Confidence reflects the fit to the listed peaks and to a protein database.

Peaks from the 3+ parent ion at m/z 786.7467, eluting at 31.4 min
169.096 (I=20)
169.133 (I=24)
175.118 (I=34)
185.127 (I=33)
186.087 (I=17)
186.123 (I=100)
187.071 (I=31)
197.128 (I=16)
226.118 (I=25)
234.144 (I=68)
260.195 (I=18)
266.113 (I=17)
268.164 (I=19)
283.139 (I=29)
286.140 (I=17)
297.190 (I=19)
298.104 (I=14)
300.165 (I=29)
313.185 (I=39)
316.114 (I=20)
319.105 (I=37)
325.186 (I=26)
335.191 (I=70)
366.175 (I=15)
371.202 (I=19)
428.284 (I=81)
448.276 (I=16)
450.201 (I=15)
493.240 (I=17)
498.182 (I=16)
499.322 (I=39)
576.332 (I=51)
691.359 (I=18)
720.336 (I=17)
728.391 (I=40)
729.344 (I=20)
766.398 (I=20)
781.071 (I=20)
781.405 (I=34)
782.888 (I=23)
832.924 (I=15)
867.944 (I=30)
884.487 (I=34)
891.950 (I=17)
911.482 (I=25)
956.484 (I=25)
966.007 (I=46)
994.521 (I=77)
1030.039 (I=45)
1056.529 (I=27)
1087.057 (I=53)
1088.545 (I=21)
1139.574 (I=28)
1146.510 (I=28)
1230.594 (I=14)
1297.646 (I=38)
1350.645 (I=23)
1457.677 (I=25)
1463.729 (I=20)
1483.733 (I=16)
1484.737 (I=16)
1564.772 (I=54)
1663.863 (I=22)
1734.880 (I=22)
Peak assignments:
169.133	int. PV-CO
185.127	int. AL
186.087	int. NA
186.123	b1
197.128	int. PV
226.118	int. AGP
234.144	y2
268.164	int. PVA
283.139	b2-NH3
300.165	b2
325.186	int. AGPV
335.191	y3
371.202	b3
448.276	y4
576.332	y6
691.359	y7
781.071	precursor-NH3³⁺
781.405	precursor-NH3³⁺+i
782.888	y15²⁺
867.944	y17²⁺
891.950	b17²⁺
966.007	y19²⁺
994.521	y20²⁺
1030.039	y21²⁺
1087.057	y22²⁺
1350.645	y13
1463.729	y14
1564.772	y15
1663.863	y16
1734.880	y17
Putative IDs:
1. [+57.0215]-KNAGPVAVTIETTRGDDGALTSK 0.75
2. K[+57.0215]NAGPVAVTIETTRGDDGALTSK 0.15
These differ only in where the modification sits.
From protein: Uncharacterized protein (PHATRDRAFT_50236, B7GDE6)
Residues: 30-52
Taxon: Phaeodactylum tricornutum
Measured neutral mass: 2357.218 Da

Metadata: Species of origin: Phaeodactylum tricornutum. Sample details: material: cells. Protein digestion was performed with trypsin. Analysis was carried out on Q Exactive Plus.